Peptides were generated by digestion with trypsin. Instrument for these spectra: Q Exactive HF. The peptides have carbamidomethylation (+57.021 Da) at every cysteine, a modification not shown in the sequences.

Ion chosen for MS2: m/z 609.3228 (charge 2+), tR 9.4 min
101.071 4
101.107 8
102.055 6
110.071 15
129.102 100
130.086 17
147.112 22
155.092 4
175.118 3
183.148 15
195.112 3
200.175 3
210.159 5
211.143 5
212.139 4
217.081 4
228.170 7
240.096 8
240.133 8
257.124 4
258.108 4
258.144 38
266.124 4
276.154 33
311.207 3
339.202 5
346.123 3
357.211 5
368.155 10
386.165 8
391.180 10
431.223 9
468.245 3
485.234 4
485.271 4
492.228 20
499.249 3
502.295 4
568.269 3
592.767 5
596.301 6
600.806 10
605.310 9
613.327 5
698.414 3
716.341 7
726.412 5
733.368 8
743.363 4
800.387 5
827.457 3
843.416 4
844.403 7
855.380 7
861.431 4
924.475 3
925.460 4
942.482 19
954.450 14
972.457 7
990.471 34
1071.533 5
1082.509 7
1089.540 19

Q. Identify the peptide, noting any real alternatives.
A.
1) KVEQQITDEK	99%

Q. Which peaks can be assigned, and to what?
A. immonium Q = 101.071; a1 = 101.107; immonium E = 102.055; y1-H2O = 129.102; y1-NH3 = 130.086; y1 = 147.112; a2 = 200.175; b2-H2O = 210.159; b2-NH3 = 211.143; internal-TD = 217.081; b2 = 228.170; internal-EQ-H2O = 240.096; internal-QQ = 257.124; internal-EQ = 258.108; y2-H2O = 258.144; y2 = 276.154; b3-H2O = 339.202; internal-TDE = 346.123; b3 = 357.211; internal-EQQ-H2O = 368.155; internal-EQQ = 386.165; y3 = 391.180; y7^2 = 431.223; b4-NH3 = 468.245; internal-VEQQ = 485.234; b4 = 485.271; y4 = 492.228; internal-EQQI = 499.249; b5-NH3 = 596.301; prec-NH3^2 = 600.806; y5 = 605.310; b5 = 613.327; a6 = 698.414; y6-NH3 = 716.341; b6 = 726.412; y6 = 733.368; b7 = 827.457; y7-H2O = 843.416; y7-NH3 = 844.403; y7 = 861.431; b8-H2O = 924.475; b8-NH3 = 925.460; b8 = 942.482; y8-H2O = 972.457; y8 = 990.471; b9 = 1071.533; y9 = 1089.540